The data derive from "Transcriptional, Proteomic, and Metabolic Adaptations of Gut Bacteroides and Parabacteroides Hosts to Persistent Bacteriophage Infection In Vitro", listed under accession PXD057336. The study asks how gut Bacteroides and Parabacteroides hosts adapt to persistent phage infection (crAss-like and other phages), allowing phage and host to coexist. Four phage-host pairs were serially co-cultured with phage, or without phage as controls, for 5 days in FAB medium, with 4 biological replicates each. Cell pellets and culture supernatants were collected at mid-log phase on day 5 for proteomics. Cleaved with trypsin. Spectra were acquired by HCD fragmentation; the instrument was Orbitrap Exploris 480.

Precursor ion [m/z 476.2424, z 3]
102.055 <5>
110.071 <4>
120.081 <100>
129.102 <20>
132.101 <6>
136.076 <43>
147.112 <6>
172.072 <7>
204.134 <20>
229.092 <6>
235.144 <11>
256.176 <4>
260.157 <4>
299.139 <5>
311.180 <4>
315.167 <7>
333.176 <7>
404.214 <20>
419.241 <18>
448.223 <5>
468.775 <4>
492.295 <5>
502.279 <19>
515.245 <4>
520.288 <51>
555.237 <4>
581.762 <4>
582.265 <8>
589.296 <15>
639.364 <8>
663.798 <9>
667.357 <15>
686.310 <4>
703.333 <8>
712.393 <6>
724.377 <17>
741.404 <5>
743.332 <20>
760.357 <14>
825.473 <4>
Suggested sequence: RVYTFGNGQAEGK (very high)
Chemical formula: C62H95N19O20 | Matched intensity: 85% | Cleavages seen: 11 of 12 | Neutral mass: 1425.705 Da
Annotation: y_1 +K (147.112), y_2 +G (204.134), y_3 +E (333.176), y_4 +A (404.214), y_6 +GQ (589.296), y_7 +N (703.333), y_8 +G (760.357), b_2 +RV (256.176), b_3 +Y (419.241), b_4 +T (520.288), b_5 +F (667.357), b_6 +G (724.377), b_8^2 +NG (448.223), y_1-18 (129.102), y_3-18 (315.167), y_5-17 (515.245), y_7-17 (686.310), y_8-17 (743.332), b_2-17^2 (120.081), b_4-18 (502.279), a_4 (492.295), a_5 (639.364), int(GN) (172.072), int(GNG) (229.092), imm. E (102.055), imm. Y (136.076)